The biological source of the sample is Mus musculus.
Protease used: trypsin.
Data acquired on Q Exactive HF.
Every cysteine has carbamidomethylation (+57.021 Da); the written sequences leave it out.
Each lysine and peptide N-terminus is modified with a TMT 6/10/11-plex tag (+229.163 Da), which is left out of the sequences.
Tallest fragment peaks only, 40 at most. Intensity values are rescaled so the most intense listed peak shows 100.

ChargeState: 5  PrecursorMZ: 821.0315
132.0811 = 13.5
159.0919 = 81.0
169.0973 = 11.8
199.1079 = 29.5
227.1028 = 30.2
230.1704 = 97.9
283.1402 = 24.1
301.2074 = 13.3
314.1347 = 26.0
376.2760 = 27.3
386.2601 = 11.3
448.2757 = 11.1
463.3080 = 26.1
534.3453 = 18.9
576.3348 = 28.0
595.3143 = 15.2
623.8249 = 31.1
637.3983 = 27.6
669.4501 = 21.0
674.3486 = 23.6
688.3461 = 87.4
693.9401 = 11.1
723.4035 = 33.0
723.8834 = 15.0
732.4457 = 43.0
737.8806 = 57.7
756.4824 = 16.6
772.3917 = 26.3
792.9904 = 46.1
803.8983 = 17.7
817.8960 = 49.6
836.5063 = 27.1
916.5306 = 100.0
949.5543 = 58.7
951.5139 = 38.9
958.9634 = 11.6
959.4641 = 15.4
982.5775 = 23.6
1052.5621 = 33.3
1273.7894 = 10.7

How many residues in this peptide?
31 amino acid residues.

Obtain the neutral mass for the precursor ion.
4100.121 Da [(m/z − 1.00728) × 5].

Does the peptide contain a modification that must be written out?
No modifications to list.

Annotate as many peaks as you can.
[(376.28, "y1"), (463.31, "y2"), (534.35, "y3"), (732.45, "y5"), (916.53, "y7"), (1273.79, "y8"), (637.40, "y8 2+"), (693.94, "y9 2+"), (792.99, "y11 2+"), (836.51, "y12 2+"), (949.55, "y14 2+"), (301.21, "b1"), (448.28, "b2"), (576.33, "b3"), (723.40, "b4"), (951.51, "b6"), (1052.56, "b7"), (595.31, "b8 2+"), (623.82, "b9 2+"), (688.35, "b10 2+"), (737.88, "b11 2+"), (817.90, "b12 2+"), (958.96, "b15 2+"), (169.10, "internal-PA"), (199.11, "internal-TP"), (227.10, "internal-PE"), (283.14, "internal-PAN"), (314.13, "internal-PES"), (669.45, "internal-PTIK"), (159.09, "Imm-W"), (230.17, "whole tag"), (959.46, "b15 2+ M+1")]

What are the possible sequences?
AFQFVETHGEVCPANWTPESPTIKPSPTASK
Conf.: firm, 99%

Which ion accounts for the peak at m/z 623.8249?
m/z 623.8249 is b9 2+: the first 9 residues (AFQFVETHG), charge 2+.

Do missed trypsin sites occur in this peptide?
No.

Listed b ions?
b1, b2, b3, b4, b6, b7, b8, b9, b10, b11, b12 and b15.

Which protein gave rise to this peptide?
Thioredoxin-dependent peroxide reductase, mitochondrial (Prdx3, P20108), residues 219 to 249 (other genes whose proteins hold it: 1).